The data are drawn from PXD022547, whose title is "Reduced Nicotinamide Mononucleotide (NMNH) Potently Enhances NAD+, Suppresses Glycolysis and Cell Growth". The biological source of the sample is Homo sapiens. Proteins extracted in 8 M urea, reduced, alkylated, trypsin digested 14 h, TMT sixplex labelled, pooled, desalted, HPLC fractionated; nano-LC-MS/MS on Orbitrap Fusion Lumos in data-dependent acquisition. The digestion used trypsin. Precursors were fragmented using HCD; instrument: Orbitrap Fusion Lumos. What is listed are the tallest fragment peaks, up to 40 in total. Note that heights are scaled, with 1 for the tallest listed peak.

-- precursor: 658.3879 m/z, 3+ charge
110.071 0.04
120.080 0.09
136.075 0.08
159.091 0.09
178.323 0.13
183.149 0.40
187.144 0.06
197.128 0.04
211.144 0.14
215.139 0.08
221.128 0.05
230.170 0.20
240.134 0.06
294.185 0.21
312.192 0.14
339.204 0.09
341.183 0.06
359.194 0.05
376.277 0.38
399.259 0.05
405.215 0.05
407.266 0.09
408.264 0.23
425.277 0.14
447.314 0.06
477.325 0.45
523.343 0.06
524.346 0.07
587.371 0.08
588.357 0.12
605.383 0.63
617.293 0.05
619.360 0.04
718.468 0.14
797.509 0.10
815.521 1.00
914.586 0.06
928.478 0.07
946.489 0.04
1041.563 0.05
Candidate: GSLTFEPLTLVPIQTK(tmt) (99%)
Calculated mass: 1972.1448 Da
Bond coverage: 8 of 15
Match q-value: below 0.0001
Organism: Homo sapiens
Measured neutral mass: 1972.142 Da
Stretches of unproven order: G1-T4, F5-T9
Labelled peaks: 120.080 -> imm. F; 183.149 -> int. PL-CO; 187.144 -> int. LT-CO; 197.128 -> int. VP; 211.144 -> int. PL; 215.139 -> int. LT; 230.170 -> intact tag; 240.134 -> b(3)-H2O; 312.192 -> int. PLT; 339.204 -> int. PIQ; 341.183 -> b(4)-H2O; 359.194 -> b(4); 376.277 -> y(1); 399.259 -> y(5)-H2O++; 408.264 -> y(5)++; 425.277 -> int. PLTL; 477.325 -> y(2); 524.346 -> int. PLTLV; 587.371 -> y(3)-H2O; 588.357 -> y(3)-NH3; 605.383 -> y(3); 617.293 -> b(6)-H2O; 718.468 -> y(4); 797.509 -> y(5)-H2O; 815.521 -> y(5); 914.586 -> y(6); 928.478 -> b(9)-H2O; 946.489 -> b(9); 1041.563 -> b(10)-H2O